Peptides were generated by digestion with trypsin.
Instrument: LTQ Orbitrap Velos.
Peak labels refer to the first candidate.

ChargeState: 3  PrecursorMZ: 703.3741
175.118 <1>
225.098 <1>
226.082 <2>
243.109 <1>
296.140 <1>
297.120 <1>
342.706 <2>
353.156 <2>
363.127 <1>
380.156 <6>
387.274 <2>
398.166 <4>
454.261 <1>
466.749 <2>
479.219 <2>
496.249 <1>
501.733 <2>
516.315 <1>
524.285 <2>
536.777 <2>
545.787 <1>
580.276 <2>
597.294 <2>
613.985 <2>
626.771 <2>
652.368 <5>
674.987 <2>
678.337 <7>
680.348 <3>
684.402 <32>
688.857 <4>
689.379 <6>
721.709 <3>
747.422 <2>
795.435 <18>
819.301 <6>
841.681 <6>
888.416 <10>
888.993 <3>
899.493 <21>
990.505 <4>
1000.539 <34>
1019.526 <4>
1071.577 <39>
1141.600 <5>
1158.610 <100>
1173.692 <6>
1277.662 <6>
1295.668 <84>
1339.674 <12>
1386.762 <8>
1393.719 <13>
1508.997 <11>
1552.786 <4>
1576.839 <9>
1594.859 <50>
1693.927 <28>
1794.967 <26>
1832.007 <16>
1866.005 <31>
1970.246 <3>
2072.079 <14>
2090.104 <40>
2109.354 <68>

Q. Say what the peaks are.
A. {"175.118": "y1", "387.274": "y3", "516.315": "y4", "684.402": "y6", "342.706": "y6++", "899.493": "y8", "1000.539": "y9", "1071.577": "y10", "1158.610": "y11", "1295.668": "y12", "1594.859": "y15", "1693.927": "y16", "1794.967": "y17", "1866.005": "y18", "243.109": "b2", "1277.662": "y12-H2O", "1576.839": "y15-H2O", "225.098": "b2-H2O", "226.082": "b2-NH3", "297.120": "b3-NH3", "398.166": "b4-NH3", "496.249": "b5-H2O", "597.294": "b6-H2O", "795.435": "b8-H2O", "466.749": "b9-H2O++", "1019.526": "b10-H2O", "545.787": "b11-H2O++"}

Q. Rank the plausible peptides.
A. QNATVTVVHSATTNPAEIVR (99%)

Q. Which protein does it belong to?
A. Uncharacterized protein (LOC112284233, A0A2K1KBE0), residues 242 to 261.

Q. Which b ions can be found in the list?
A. b2.